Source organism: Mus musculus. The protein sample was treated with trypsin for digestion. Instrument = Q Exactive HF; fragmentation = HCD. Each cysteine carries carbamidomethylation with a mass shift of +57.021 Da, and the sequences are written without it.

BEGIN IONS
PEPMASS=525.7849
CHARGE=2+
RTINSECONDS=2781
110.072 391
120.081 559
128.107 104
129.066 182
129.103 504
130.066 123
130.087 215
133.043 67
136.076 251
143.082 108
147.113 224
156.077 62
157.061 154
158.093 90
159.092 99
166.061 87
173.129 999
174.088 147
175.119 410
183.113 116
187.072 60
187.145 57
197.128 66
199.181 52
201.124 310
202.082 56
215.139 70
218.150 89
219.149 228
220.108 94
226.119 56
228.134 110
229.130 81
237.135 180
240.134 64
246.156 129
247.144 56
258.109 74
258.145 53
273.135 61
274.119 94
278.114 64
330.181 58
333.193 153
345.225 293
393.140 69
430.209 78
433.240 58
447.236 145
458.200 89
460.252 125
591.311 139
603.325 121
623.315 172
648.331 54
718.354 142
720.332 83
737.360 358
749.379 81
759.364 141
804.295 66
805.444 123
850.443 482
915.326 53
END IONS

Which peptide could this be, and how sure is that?
TVINYDVAR 99%

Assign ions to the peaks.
[(136.076, "imm(Y)"), (158.093, "y1-17"), (173.129, "a2"), (175.119, "y1"), (183.113, "b2-18"), (201.124, "b2"), (228.134, "IN internal"), (229.130, "y2-17"), (246.156, "y2"), (278.114, "NY internal"), (345.225, "y3"), (393.140, "NYD internal"), (460.252, "y4"), (591.311, "b5"), (623.315, "y5"), (720.332, "y6-17"), (737.360, "y6"), (850.443, "y7")]

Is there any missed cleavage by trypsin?
None were missed.

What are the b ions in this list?
b2 and b5.

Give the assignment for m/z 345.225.
m/z: 345.225 | Ion: y3 | Description: the last 3 residues (VAR), charge 1+